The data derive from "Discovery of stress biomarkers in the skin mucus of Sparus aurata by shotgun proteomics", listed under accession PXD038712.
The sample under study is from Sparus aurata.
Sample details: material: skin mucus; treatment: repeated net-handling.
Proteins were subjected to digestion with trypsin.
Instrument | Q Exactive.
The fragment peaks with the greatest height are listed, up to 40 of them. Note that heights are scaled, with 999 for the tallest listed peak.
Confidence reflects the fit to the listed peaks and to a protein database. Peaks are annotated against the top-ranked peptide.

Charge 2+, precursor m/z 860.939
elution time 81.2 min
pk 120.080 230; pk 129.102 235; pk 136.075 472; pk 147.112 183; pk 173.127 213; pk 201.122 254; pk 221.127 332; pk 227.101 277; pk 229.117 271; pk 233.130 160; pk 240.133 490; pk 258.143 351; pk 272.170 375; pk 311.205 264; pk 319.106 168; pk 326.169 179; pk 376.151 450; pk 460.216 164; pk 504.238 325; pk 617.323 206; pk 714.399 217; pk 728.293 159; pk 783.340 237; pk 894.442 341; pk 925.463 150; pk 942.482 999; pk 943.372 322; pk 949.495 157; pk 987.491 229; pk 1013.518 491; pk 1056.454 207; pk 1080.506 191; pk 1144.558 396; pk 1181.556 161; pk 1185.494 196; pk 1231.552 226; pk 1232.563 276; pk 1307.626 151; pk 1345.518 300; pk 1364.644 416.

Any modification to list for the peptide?
No.

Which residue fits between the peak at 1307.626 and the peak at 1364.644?
gap=57.018; residue=glycine (G); residue mass=57.021

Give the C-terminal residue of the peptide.
K, that is, lysine.

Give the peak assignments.
147.112 -> y1 +K, 504.238 -> y4 +NNE, 617.323 -> y5 +I, 942.482 -> y8 +PEV, 1013.518 -> y9 +A, 1144.558 -> y10 +M, 1307.626 -> y11 +Y, 1364.644 -> y12 +G, 258.143 -> b3 +VGT, 925.463 -> y8-NH3, 240.133 -> b3-H2O, 129.102 -> a2, 173.127 -> int(TV-CO), 201.122 -> int(TV), 227.101 -> int(PE), 229.117 -> int(EV), 326.169 -> int(PEV), 136.075 -> Imm-Y

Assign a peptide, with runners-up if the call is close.
VGTVGYMAPEVINNEK (confidence 90%)

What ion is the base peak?
That peak, m/z 942.482, is y8: the last 8 residues (PEVINNEK), charge 1+.

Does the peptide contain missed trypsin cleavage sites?
No.

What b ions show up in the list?
b3.

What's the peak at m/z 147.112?
The identity of the m/z 147.112 peak is y1: the last residue (K), charge 1+.